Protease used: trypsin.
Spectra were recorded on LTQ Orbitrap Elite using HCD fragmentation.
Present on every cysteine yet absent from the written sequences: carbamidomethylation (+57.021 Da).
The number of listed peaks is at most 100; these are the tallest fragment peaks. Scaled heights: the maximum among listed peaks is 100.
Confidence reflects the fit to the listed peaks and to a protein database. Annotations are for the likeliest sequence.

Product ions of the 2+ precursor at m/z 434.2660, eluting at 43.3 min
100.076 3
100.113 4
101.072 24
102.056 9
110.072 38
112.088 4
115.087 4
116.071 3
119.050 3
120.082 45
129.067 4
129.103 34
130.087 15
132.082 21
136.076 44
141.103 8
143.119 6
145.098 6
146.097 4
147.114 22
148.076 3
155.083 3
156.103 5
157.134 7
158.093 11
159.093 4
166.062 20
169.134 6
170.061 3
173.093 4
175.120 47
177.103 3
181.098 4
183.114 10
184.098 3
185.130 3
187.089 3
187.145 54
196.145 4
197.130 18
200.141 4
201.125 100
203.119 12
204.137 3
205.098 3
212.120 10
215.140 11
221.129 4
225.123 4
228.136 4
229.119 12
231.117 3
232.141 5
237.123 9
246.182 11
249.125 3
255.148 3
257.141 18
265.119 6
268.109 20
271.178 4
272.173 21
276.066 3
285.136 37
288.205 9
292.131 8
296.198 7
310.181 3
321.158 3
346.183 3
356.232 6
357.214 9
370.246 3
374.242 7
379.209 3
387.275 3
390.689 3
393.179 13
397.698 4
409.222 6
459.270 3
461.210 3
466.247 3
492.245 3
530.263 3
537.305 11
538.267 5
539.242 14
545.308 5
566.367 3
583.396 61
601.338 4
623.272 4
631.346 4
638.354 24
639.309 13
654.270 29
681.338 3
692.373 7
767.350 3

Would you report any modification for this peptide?
Nope.

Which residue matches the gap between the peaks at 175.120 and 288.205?
Subtraction gives 113.085, which matches the residue mass of leucine or isoleucine (L/I) (113.084).

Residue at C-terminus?
Arginine, i.e. R.

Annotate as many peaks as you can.
175.120 (y1), 288.205 (y2), 387.275 (y3), 583.396 (y5), 285.136 (b2), 158.093 (y1-NH3), 271.178 (y2-NH3), 370.246 (y3-NH3), 566.367 (y5-NH3), 257.141 (a2), 296.198 (internal PVV), 110.072 (Imm-H), 112.088 (Imm-R-NH3), 120.082 (Imm-F)

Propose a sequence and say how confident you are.
FHPVVLR
Conf.: highly likely
Could also be: nothing close
Apparently also in the isolation window: TLDCFGR/2 at m/z 434.70, with 215.140 (b2), 232.141 (y2), 379.209 (y3), 539.242 (y4), 654.270 (y5), 767.350 (y6)